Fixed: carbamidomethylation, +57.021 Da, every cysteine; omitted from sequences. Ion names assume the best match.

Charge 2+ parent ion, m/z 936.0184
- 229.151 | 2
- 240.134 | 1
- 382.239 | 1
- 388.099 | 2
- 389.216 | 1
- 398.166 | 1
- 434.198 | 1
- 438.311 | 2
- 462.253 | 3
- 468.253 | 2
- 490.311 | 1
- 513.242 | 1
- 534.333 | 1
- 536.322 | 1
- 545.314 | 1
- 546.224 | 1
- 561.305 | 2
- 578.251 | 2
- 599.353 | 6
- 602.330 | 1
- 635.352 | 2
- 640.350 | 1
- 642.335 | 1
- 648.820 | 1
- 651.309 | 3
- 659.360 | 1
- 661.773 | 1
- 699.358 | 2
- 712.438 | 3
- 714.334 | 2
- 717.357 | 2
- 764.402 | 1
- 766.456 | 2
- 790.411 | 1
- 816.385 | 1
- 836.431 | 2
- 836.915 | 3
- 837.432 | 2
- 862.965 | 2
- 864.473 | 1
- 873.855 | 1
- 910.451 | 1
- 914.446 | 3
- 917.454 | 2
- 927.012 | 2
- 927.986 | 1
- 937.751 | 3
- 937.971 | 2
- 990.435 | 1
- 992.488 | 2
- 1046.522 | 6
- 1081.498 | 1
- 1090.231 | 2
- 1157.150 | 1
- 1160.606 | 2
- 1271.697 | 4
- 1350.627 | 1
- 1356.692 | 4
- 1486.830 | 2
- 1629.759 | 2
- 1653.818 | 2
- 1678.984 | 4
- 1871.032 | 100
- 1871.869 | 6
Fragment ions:
y8	1046.522
y12	1486.830
b5	599.353
b6 +I	712.438
b14++	862.965
b2-NH3	240.134
b4-H2O	468.253
b11-H2O++	640.350
prec-H2O++	927.012
prec	1871.032
Interpretation: KQQTIILDDELIQWK [90%]
Theoretical neutral mass: 1870.0200 Da
Mass error: +1.2 ppm
Intensity explained: 55%
Measured neutral mass: 1870.022 Da

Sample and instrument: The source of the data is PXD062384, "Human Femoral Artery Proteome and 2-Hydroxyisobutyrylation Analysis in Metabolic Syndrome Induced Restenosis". Sample species: Homo sapiens. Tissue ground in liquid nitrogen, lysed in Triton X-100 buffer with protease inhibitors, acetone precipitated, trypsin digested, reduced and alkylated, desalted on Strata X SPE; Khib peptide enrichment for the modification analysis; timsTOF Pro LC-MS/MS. The enzyme used for digestion was trypsin. The data come from timsTOF Pro. Multiply charged fragments may be listed at their singly charged m/z, since the data were charge-deconvoluted.